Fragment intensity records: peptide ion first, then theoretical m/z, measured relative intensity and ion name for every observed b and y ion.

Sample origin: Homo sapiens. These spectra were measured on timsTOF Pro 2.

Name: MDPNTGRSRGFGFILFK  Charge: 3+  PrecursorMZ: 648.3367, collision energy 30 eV
mz: 928.529, relInt: 9, label: y_8
mz: 906.481, relInt: 24, label: y_16(2+)
mz: 898.949, relInt: 78, label: b_16(2+)
mz: 859.373, relInt: 12, label: b_8
mz: 848.968, relInt: 21, label: y_15(2+)
mz: 825.414, relInt: 100, label: b_15(2+)
mz: 800.441, relInt: 12, label: y_14(2+)
mz: 768.872, relInt: 33, label: b_14(2+)
mz: 712.330, relInt: 22, label: b_13(2+)
mz: 692.896, relInt: 23, label: y_12(2+)
mz: 664.385, relInt: 13, label: y_11(2+)
mz: 638.796, relInt: 34, label: b_12(2+)
mz: 610.285, relInt: 31, label: b_11(2+)
mz: 559.218, relInt: 32, label: b_5
mz: 536.751, relInt: 30, label: b_10(2+)
mz: 520.349, relInt: 22, label: y_4
mz: 508.241, relInt: 30, label: b_9(2+)
mz: 407.265, relInt: 22, label: y_3
mz: 344.127, relInt: 21, label: b_3
mz: 294.181, relInt: 26, label: y_2
mz: 247.075, relInt: 25, label: b_2

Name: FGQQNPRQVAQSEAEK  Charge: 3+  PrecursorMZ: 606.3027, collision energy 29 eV
mz: 1242.644, relInt: 10, label: y_11
mz: 1055.538, relInt: 9, label: b_9
mz: 989.490, relInt: 4, label: y_9
mz: 861.431, relInt: 51, label: y_8
mz: 835.898, relInt: 70, label: b_15(2+)
mz: 835.416, relInt: 100, label: y_15(2+)
mz: 806.906, relInt: 28, label: y_14(2+)
mz: 762.363, relInt: 48, label: y_7
mz: 742.876, relInt: 82, label: y_13(2+)
mz: 691.326, relInt: 39, label: y_6
mz: 678.847, relInt: 61, label: y_12(2+)
mz: 627.821, relInt: 44, label: b_11(2+)
mz: 621.826, relInt: 40, label: y_11(2+)
mz: 575.257, relInt: 10, label: b_5
mz: 573.299, relInt: 54, label: y_10(2+)
mz: 563.791, relInt: 48, label: b_10(2+)
mz: 563.267, relInt: 42, label: y_5
mz: 528.273, relInt: 64, label: b_9(2+)
mz: 495.249, relInt: 74, label: y_9(2+)
mz: 478.738, relInt: 75, label: b_8(2+)
mz: 476.235, relInt: 39, label: y_4
mz: 461.214, relInt: 53, label: b_4
mz: 346.167, relInt: 69, label: y_6(2+)
mz: 333.156, relInt: 4, label: b_3
mz: 276.155, relInt: 42, label: y_2

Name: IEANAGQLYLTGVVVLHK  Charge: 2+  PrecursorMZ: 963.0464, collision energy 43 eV
mz: 1426.842, relInt: 80, label: y_13
mz: 1128.678, relInt: 47, label: y_10
mz: 965.614, relInt: 69, label: y_9
mz: 852.530, relInt: 54, label: y_8
mz: 797.415, relInt: 16, label: b_8
mz: 751.482, relInt: 80, label: y_7
mz: 556.273, relInt: 100, label: b_6

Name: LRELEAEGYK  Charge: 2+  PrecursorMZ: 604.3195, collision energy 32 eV
mz: 1061.526, relInt: 53, label: b_9
mz: 938.447, relInt: 100, label: y_8
mz: 898.463, relInt: 54, label: b_8
mz: 841.441, relInt: 22, label: b_7
mz: 809.404, relInt: 43, label: y_7
mz: 712.399, relInt: 51, label: b_6
mz: 696.320, relInt: 66, label: y_6
mz: 641.362, relInt: 74, label: b_5
mz: 567.277, relInt: 61, label: y_5
mz: 496.240, relInt: 36, label: y_4
mz: 367.198, relInt: 44, label: y_3
mz: 310.176, relInt: 88, label: y_2

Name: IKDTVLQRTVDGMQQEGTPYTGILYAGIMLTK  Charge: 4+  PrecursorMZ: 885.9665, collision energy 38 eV
mz: 1540.844, relInt: 18, label: y_14
mz: 1443.792, relInt: 31, label: y_13
mz: 1323.184, relInt: 27, label: b_24(2+)
mz: 1280.728, relInt: 20, label: y_12
mz: 1266.642, relInt: 30, label: b_23(2+)
mz: 1210.100, relInt: 26, label: b_22(2+)
mz: 1181.589, relInt: 12, label: b_21(2+)
mz: 1179.681, relInt: 20, label: y_11
mz: 1131.065, relInt: 20, label: b_20(2+)
mz: 1009.575, relInt: 19, label: y_9
mz: 1001.007, relInt: 50, label: b_18(2+)
mz: 950.483, relInt: 28, label: b_17(2+)
mz: 914.482, relInt: 32, label: y_17(2+)
mz: 896.491, relInt: 48, label: y_8
mz: 857.451, relInt: 29, label: b_15(2+)
mz: 770.926, relInt: 100, label: y_14(2+)
mz: 733.428, relInt: 24, label: y_7
mz: 729.393, relInt: 28, label: b_13(2+)
mz: 662.391, relInt: 30, label: y_6
mz: 605.369, relInt: 19, label: y_5
mz: 577.848, relInt: 27, label: b_10(2+)
mz: 557.329, relInt: 3, label: b_5
mz: 505.291, relInt: 33, label: y_9(2+)
mz: 492.285, relInt: 27, label: y_4
mz: 448.749, relInt: 49, label: y_8(2+)

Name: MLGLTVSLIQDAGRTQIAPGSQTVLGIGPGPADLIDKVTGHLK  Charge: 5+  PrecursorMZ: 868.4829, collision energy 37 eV
mz: 1304.710, relInt: 48, label: b_26(2+)
mz: 1271.205, relInt: 96, label: y_26(2+)
mz: 1219.657, relInt: 36, label: b_24(2+)
mz: 1171.639, relInt: 60, label: b_11
mz: 1170.123, relInt: 66, label: b_23(2+)
mz: 1123.683, relInt: 23, label: y_10
mz: 1051.104, relInt: 64, label: y_21(2+)
mz: 1000.581, relInt: 54, label: y_20(2+)
mz: 951.046, relInt: 100, label: y_19(2+)
mz: 935.017, relInt: 57, label: b_18(2+)
mz: 928.554, relInt: 40, label: b_9
mz: 899.498, relInt: 40, label: b_17(2+)
mz: 897.515, relInt: 33, label: y_8
mz: 894.504, relInt: 34, label: y_18(2+)
mz: 865.994, relInt: 37, label: y_17(2+)
mz: 815.470, relInt: 42, label: b_8
mz: 809.452, relInt: 67, label: y_16(2+)
mz: 782.488, relInt: 20, label: y_7
mz: 780.941, relInt: 57, label: y_15(2+)
mz: 732.414, relInt: 41, label: y_14(2+)
mz: 615.353, relInt: 61, label: b_6
mz: 555.325, relInt: 61, label: y_5
mz: 454.277, relInt: 16, label: y_4

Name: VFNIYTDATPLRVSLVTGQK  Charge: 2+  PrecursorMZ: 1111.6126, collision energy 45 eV
mz: 1585.891, relInt: 84, label: y_15
mz: 1298.779, relInt: 48, label: y_12
mz: 853.409, relInt: 91, label: b_7
mz: 532.309, relInt: 64, label: y_5
mz: 433.241, relInt: 91, label: y_4
mz: 361.187, relInt: 100, label: b_3
mz: 275.171, relInt: 79, label: y_2

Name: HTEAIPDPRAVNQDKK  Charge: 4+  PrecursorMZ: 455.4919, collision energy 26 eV
mz: 1055.596, relInt: 29, label: y_9
mz: 764.357, relInt: 53, label: b_7
mz: 649.330, relInt: 27, label: b_6
mz: 634.341, relInt: 65, label: y_11(2+)
mz: 632.336, relInt: 29, label: y_5
mz: 552.278, relInt: 100, label: b_5
mz: 528.301, relInt: 83, label: y_9(2+)
mz: 439.194, relInt: 60, label: b_4
mz: 390.235, relInt: 45, label: y_3
mz: 368.156, relInt: 28, label: b_3
mz: 239.114, relInt: 68, label: b_2

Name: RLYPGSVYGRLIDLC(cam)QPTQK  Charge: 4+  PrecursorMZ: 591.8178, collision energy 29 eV
mz: 966.504, relInt: 58, label: y_17(2+)
mz: 874.445, relInt: 34, label: y_7
mz: 802.451, relInt: 46, label: b_14(2+)
mz: 796.417, relInt: 70, label: y_13(2+)
mz: 773.430, relInt: 35, label: b_7
mz: 761.361, relInt: 45, label: y_6
mz: 745.909, relInt: 45, label: b_13(2+)
mz: 714.885, relInt: 74, label: y_12(2+)
mz: 674.362, relInt: 100, label: b_6
mz: 601.330, relInt: 37, label: y_5
mz: 587.330, relInt: 60, label: b_5
mz: 473.272, relInt: 88, label: y_4
mz: 433.256, relInt: 83, label: b_3
mz: 275.171, relInt: 45, label: y_2